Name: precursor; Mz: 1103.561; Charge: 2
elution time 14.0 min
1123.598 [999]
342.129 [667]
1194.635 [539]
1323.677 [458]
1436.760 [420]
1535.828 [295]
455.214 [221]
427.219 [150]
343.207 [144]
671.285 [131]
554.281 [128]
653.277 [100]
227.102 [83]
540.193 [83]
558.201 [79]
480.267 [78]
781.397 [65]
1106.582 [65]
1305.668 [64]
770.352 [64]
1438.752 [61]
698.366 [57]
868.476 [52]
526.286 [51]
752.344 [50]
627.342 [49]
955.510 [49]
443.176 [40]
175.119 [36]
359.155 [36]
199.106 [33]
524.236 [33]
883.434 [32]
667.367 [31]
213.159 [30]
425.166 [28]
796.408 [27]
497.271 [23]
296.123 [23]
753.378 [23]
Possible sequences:
1. DTPEDIVLEAPASGLAFHPAR (0.99)
PTMs: none
Calculated mass: 2205.1066 Da
Intensity explained: 91%
Bonds covered: 13 of 20
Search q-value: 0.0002
Neutral mass: 2205.107 Da
Residues the ladder does not order: D1-E4, P11-A12, G14-L15, A16-F17, P19-A20
Explained peaks:
y1 175.119
y3 343.207
y4 480.267
y6 698.366
y8 868.476
y9 955.510
y11 1123.598
y12 1194.635
y13 1323.677
y14 1436.760
y15 1535.828
b4 443.176
b5 558.201
b6 671.285
b7 770.352
b8 883.434
y11-NH3 1106.582
y13-H2O 1305.668
b3-H2O 296.123
b4-H2O 425.166
b5-H2O 540.193
b6-H2O 653.277
b7-H2O 752.344
internal-TP 199.106
internal-IV 213.159
internal-PE 227.102
internal-PED 342.129
internal-PEDI 455.214
internal-PASGLA 497.271
internal-PEDIV 554.281
internal-PEDIVL 667.367

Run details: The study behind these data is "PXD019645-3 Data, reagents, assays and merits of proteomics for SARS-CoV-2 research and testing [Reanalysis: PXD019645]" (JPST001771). Recorded for this sample: material: cells. Enzymatic digestion was performed using trypsin. Analysis was carried out on Orbitrap Fusion Lumos.